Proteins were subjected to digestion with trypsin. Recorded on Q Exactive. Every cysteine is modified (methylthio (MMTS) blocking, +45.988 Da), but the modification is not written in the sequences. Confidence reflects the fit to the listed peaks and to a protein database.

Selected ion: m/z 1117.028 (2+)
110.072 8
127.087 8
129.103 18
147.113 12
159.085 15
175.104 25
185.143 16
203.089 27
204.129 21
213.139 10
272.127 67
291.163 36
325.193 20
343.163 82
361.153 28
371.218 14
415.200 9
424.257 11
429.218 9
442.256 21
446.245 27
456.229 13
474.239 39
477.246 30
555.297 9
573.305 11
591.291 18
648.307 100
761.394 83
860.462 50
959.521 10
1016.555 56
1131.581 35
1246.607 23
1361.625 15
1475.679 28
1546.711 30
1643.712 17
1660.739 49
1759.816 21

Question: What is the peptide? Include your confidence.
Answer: AMSALVNANDDN[+0.9840]GVVLGNWSGK (confident, 99%)

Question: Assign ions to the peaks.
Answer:
129.103  y1-H2O
147.113  y1
291.163  y3
361.153  b4
446.245  a5
456.229  b5-H2O
474.239  b5
477.246  y4
555.297  b6-H2O
573.305  b6
591.291  y5
648.307  y6
761.394  y7
860.462  y8
959.521  y9
1016.555  y10
1131.581  y11
1246.607  y12
1361.625  y13
1475.679  y14
1546.711  y15
1643.712  y16-NH3
1660.739  y16
1759.816  y17

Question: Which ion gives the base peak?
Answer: Peak m/z 648.307 -> y6: the last 6 residues (GNWSGK), charge 1+.

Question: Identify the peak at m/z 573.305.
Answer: mz=573.305; ion=b6; description=the first 6 residues (AMSALV), charge 1+

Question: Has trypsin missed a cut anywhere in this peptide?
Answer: Zero.

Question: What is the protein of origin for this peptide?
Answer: Protein-glutamine gamma-glutamyltransferase 4 (RCJMB04_12c19, Q5ZK99), residues 214 to 235; it is shared, with other genes numbering 1.